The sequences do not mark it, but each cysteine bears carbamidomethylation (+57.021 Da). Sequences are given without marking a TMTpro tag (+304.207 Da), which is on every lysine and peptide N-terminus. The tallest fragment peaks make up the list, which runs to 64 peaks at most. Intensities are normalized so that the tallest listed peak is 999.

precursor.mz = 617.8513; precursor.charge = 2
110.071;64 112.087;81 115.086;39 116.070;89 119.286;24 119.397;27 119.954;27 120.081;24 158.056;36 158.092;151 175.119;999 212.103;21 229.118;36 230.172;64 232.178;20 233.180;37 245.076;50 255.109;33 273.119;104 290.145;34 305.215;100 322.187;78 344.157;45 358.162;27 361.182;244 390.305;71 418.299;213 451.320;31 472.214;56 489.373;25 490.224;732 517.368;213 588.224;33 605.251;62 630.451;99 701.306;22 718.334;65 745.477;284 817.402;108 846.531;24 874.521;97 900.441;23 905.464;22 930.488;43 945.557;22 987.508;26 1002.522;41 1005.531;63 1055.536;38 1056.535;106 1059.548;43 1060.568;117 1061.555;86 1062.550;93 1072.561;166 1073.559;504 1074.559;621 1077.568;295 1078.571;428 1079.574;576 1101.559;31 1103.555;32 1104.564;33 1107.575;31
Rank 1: LVLDEADR
Match probability: 65%
Other contenders: LVIDEADR 30%
Leucine and isoleucine cannot be told apart here.
Measured neutral mass: 1233.688 Da
Explained peaks under the best match: 112.087 -> imm(R-NH3), 158.092 -> y1-NH3+, 175.119 -> y1+, 229.118 -> int. LD, 245.076 -> int. DE, 273.119 -> y2-NH3+, 290.145 -> y2+, 305.215 -> cleaved tag, 344.157 -> y3-NH3+, 358.162 -> int. LDE, 361.182 -> y3+, 390.305 -> a1+, 418.299 -> b1+, 472.214 -> y4-H2O+, 489.373 -> a2+, 490.224 -> y4+, 517.368 -> b2+, 588.224 -> y5-NH3+, 605.251 -> y5+, 630.451 -> b3+, 701.306 -> y6-NH3+, 718.334 -> y6+, 745.477 -> b4+, 817.402 -> y7+, 874.521 -> b5+, 945.557 -> b6+

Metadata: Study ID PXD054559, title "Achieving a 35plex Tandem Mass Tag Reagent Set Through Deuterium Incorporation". Derived from Homo sapiens. Sample conditions: material: cells. Protease: trypsin. The spectra were recorded with HCD fragmentation.